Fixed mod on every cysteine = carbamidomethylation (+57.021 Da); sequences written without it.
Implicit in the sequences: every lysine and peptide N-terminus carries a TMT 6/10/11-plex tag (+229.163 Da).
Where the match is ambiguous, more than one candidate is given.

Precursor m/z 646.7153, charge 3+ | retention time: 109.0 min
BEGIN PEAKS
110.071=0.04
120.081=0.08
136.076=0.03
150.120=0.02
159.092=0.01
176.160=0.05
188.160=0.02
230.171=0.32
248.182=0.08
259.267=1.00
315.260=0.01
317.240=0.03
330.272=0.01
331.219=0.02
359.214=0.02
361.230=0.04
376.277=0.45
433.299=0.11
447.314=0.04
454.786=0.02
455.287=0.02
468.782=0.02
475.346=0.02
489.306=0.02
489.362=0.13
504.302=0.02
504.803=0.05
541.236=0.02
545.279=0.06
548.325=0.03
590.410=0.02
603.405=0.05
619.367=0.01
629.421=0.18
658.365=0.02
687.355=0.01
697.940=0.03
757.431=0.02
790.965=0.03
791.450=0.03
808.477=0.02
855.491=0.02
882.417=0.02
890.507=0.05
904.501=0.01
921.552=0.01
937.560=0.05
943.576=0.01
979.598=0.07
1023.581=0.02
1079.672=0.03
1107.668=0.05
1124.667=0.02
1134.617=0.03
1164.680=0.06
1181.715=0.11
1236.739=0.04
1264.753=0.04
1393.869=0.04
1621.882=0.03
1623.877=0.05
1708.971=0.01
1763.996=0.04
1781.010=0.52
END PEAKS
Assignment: EADLVFLLPLEAK and a sodium ion in place of a proton (+21.982 Da), position not fixed by the fragments
Certainty: fairly confident
Neutral mass: 1937.124 Da
Explained peaks:
376.277: y1
230.171: cleaved tag
1181.715: y8
120.081: immonium F
1164.680: y8-NH3
545.279: b3
1393.869: y10
447.314: y2
791.450: y5-NH3
757.431: b5
359.214: b1
808.477: y5
658.365: b4
331.219: a1
904.501: b6

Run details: Material from Bacillus subtilis PY79 was analysed. Sample conditions: strain: PY79; material: mature spores; extract: high pH reversed-phase peptide fraction; fraction: 5. Digest: trypsin. The instrument used was Orbitrap Fusion.